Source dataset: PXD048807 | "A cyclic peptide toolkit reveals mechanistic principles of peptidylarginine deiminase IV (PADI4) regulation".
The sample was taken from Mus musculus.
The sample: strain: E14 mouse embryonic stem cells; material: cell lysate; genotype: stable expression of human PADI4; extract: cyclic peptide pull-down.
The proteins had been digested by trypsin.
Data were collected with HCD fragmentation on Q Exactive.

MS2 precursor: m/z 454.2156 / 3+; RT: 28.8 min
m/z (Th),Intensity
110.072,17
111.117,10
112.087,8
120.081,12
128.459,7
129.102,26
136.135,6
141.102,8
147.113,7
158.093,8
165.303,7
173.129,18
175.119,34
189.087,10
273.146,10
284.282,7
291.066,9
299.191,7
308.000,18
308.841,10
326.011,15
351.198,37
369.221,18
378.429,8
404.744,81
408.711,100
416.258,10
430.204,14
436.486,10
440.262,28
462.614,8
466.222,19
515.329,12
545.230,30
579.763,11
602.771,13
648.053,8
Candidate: RGTDDDRPSWR
How sure: 0.99
Modified residues: none | Chemical formula: C55H85N21O20 | Monoisotopic mass: 1359.6280 Da | Precursor mass error: -2.2 ppm | Backbone bonds with an ion: 7 of 10 | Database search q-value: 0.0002 | Source protein: Eukaryotic translation initiation factor 3 subunit A (Eif3a, P23116) | Residues: 980-990 | Organism: Mus musculus | Neutral mass: 1359.625 Da | Order not fixed by the main ion series: G2-T3, P8-W10
Assigned peaks:
imm. R-NH3: 112.087
b3(2+): 158.093
y1: 175.119
y4(2+): 273.146
y5(2+): 351.198
y6(2+): 408.711
b4: 430.204
y7(2+): 466.222
b5: 545.230
y10(2+): 602.771